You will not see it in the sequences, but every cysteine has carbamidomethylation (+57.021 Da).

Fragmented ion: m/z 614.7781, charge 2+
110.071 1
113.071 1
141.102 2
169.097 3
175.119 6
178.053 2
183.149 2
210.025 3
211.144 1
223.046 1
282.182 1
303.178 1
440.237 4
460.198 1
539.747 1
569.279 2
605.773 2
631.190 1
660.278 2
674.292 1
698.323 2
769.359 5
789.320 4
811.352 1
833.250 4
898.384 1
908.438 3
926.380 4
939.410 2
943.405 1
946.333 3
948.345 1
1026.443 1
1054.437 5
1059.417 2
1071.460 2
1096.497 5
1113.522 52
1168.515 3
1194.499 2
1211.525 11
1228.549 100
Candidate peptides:
#1 DGMRAEEHQR: very high, 99%
Chemical formula: C47H77N19O18S; Theoretical neutral mass: 1227.5415 Da; Error: +0.1 ppm; Share of listed intensity explained: 79%; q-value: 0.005; Taxon: Homo sapiens; Precursor neutral mass: 1227.542 Da; Cleavage: one end was not made by the enzyme
Ion assignments:
175.12,y1
303.18,y2
440.24,y3
569.28,y4
698.32,y5
769.36,y6
1113.52,y9
460.20,b4
660.28,b6
789.32,b7
926.38,b8
1054.44,b9
908.44,y7-NH3
1096.50,y9-NH3
898.38,a8
1026.44,a9
605.77,p-H2O++
1228.55,p
110.07,imm. H

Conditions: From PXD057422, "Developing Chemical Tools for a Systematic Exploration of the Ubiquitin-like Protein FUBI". The sample was prepared from Homo sapiens. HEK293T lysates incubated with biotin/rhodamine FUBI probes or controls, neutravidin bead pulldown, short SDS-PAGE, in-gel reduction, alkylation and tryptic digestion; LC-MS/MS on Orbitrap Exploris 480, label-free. Experimental condition: strain: HEK293T; material: cell lysate pulldown; extract: neutravidin affinity pulldown. Digested with trypsin. Acquisition was done on Orbitrap Exploris 480. Fragment m/z values are singly charged equivalents where a charge could be assigned, and as recorded otherwise.